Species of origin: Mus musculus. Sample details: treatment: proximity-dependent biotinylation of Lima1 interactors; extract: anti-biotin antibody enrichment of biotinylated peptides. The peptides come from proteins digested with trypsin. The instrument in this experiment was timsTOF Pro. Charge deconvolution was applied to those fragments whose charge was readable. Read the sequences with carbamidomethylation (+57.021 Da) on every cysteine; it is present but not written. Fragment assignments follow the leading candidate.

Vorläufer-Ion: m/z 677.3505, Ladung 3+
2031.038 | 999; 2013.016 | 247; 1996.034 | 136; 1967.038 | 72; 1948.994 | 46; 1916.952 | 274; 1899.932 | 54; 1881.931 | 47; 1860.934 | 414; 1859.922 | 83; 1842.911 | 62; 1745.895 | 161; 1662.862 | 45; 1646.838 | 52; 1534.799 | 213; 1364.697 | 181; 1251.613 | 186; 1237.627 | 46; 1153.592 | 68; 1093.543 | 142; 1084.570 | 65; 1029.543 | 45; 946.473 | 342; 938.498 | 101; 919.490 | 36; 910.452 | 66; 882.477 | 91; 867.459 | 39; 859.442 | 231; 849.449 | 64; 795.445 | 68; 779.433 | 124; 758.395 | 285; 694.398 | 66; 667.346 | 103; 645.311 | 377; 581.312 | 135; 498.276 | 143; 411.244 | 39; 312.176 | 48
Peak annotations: y2 (312.176); y3 (411.244); y4 (498.276); y5-64 (581.312); y5 (645.311); y6-64 (694.398); y6 (758.395); b8 (779.433); y7-64 (795.445); b9-17 (849.449); y7 (859.442); y8-64 (882.477); b10-18 (919.490); y8 (946.473); y9-64 (1029.543); b11 (1084.570); y9 (1093.543); b12-18 (1153.592); y11 (1251.613); y12 (1364.697); y14 (1534.799); y15 (1662.862); y16 (1745.895); y17-17 (1842.911); y17 (1859.922); y18-17 (1899.932); y18 (1916.952)
Plausible peptides: {"LGNT[Dehydrated]QGIISAFSTIM[Oxidation]SVHR": "very likely"}
Modified residues: dehydration on T4 and oxidation on M15
Elemental formula: C88H144N26O27S
Theoretical neutral mass: 2029.0415 Da
Intensity explained: 61%
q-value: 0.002
From protein: ATP synthase peripheral stalk subunit OSCP, mitochondrial (Atp5po, Q9DB20)
Location: 118-136
Species: Mus musculus
Observed mass: 2029.030 Da